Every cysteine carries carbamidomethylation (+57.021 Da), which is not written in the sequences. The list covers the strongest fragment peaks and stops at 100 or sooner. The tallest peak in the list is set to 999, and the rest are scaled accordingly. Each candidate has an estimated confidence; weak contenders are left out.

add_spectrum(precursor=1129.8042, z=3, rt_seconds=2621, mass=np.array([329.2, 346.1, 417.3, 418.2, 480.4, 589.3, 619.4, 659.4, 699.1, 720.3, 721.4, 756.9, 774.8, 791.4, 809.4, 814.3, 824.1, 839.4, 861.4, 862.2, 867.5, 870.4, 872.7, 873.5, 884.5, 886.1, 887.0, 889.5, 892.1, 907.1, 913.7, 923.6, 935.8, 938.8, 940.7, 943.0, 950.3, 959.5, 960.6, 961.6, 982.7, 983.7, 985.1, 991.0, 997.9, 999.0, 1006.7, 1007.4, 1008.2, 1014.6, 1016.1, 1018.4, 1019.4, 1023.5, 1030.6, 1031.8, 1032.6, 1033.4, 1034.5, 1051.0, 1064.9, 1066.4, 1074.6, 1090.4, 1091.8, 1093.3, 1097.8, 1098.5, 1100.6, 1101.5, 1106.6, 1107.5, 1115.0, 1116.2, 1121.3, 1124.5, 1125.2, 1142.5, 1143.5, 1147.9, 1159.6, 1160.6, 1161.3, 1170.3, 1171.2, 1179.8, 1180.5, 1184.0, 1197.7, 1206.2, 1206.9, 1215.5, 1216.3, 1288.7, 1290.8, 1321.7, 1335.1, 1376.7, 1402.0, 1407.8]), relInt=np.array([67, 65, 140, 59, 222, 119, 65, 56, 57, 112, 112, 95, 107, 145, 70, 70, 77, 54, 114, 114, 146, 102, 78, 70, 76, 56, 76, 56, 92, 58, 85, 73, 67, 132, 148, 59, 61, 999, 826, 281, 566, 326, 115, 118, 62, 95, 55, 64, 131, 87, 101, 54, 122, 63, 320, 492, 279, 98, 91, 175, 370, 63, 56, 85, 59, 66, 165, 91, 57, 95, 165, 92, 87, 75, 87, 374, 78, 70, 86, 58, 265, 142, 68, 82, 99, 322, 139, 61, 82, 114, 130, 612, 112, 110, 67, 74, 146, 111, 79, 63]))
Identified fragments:
417.3,y4
589.3,y6
720.3,y7
791.4,y8
959.5,y10
480.4,y10 2+
1030.6,y11
1159.6,y12
1288.7,y13
1098.5,y22 2+
889.5,b8
1018.4,b9
1321.7,b12
870.4,b16 2+
1115.0,b21 2+
1179.8,b22 2+
997.9,b19-H2O 2+
1206.2,b23-H2O 2+
861.4,a8 or b16-H2O 2+
1160.6,y12 isotope
Top candidate: AEKPM(+15.99)DNSESSEESSDSADSEEAPAAMTAAQAK
How sure: 98%
Other contenders: -
Chemical formula: C132H211N37O63S2
Mass error: +0.6 ppm
Measured neutral mass: 3386.391 Da

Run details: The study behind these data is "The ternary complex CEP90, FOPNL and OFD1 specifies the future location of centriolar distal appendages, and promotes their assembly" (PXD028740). This one is from Homo sapiens. The digestion used trypsin. Mass spectrometer Orbitrap Fusion, fragmentation CID. Fragment masses are of low resolution, good to about 0.5 m/z.